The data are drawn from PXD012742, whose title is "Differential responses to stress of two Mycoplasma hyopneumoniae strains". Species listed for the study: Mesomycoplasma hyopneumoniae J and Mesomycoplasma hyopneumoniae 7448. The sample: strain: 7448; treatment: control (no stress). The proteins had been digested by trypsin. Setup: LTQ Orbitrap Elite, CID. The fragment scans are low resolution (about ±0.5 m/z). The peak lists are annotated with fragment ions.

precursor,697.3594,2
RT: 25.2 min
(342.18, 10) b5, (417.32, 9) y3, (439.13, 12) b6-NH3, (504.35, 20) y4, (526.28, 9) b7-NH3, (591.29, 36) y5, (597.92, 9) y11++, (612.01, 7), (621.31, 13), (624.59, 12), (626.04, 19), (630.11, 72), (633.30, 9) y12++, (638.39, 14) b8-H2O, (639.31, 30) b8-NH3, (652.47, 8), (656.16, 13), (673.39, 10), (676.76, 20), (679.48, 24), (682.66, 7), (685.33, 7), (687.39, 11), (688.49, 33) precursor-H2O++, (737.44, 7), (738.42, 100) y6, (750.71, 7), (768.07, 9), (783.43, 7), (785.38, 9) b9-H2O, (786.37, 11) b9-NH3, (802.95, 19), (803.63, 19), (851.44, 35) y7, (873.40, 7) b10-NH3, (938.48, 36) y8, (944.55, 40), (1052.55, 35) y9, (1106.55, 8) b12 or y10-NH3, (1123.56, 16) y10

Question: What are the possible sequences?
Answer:
#1 GAAAANSIFSSEIR 0.99

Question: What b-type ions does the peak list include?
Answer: b5.

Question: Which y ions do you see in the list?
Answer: y3, y4, y5, y6, y7, y8, y9, y10, y11 and y12.